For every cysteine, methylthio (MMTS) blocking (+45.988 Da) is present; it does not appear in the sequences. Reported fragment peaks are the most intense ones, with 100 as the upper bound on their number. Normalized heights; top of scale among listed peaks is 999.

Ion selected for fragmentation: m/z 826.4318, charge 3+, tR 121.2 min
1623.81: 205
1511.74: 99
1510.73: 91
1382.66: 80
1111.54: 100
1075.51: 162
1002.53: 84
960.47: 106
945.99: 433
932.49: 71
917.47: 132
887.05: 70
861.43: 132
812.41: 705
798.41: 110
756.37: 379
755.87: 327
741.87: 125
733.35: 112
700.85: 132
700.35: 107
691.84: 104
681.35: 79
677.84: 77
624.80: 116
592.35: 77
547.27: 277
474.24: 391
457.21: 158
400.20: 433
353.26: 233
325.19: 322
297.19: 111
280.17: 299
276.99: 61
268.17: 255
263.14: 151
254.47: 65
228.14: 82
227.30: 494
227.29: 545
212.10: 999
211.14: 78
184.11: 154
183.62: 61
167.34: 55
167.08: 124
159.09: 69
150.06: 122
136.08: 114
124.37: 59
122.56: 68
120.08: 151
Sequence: VYHFWQVDLGHQLPIGLPNIM
Estimated confidence: 99%
Formula: C118H173N29O28S | Error: +0.4 ppm | Bonds covered: 13 of 20 | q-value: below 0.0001 | Taxon: Arabidopsis thaliana | Neutral mass: 2476.274 Da | Cleavage: one end was not made by the enzyme
What each peak is:
Imm-F: 120.08
Imm-Y: 136.08
y1+: 150.06
Imm-W: 159.09
int PN-CO: 184.11
int LP: 211.14
int PN: 212.10
int QV: 228.14
b2+: 263.14
int PIG: 268.17
int LPN: 325.19
b3+: 400.20
y4-NH3+: 457.21
y4+: 474.24
b4+: 547.27
b11++: 691.84
b5+: 733.35
b12++: 755.87
b12++ isotope: 756.37
b13++: 812.41
b15++: 917.47
b16++: 945.99
b7+: 960.47
b17++: 1002.53
b8+: 1075.51
b11+: 1382.66
b12+: 1510.73
b12+ isotope: 1511.74
b13+: 1623.81

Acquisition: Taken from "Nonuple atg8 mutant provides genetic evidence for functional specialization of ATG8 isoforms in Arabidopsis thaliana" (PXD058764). The sample was sourced from Arabidopsis thaliana. Digestion protease: trypsin. Instrument: Orbitrap Exploris 480; fragmentation: HCD.